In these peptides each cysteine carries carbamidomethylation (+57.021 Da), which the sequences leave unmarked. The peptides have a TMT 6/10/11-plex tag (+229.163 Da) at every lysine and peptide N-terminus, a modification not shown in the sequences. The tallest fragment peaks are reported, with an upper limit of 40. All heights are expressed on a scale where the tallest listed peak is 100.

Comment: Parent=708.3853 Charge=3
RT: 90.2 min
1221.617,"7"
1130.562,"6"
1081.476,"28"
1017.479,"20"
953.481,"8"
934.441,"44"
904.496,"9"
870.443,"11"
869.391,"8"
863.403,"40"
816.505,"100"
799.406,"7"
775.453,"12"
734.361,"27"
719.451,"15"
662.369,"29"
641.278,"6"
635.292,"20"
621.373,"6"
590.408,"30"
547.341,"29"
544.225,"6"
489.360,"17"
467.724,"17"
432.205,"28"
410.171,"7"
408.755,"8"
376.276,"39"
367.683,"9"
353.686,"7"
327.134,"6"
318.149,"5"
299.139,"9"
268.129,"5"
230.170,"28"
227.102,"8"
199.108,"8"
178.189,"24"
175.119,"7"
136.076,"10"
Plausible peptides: {"M[Oxidation]EEVEAM[Oxidation]LLPETLK": "99%"}
PTMs: oxidation on M1 and oxidation on M7; Calculated monoisotopic mass: 2122.1307 Da; Precursor error: +1.6 ppm; Protein match: Alpha-1-antichymotrypsin (SERPINA3, P01011); Protein positions: 284-297; Protein's organism: Homo sapiens; Observed mass: 2122.134 Da; Order taken from the database: M1-E3
Labelled peaks: 199.108: int(PE-CO) | 227.102: int(PE) | 230.170: intact tag | 376.276: y_1 | 408.755: y_5++ | 489.360: y_2 | 590.408: y_3 | 635.292: b_3 | 719.451: y_4 | 734.361: b_4 | 799.406: b_5-CH4SO | 816.505: y_5 | 863.403: b_5 | 870.443: b_6-CH4SO | 934.441: b_6 | 1017.479: b_7-CH4SO | 1081.476: b_7 | 1130.562: b_8-CH4SO

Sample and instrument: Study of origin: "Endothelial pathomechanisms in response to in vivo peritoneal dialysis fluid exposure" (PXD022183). Taxon: Homo sapiens. Cleavage enzyme: trypsin. The instrument was Q Exactive, and the fragmentation method was HCD.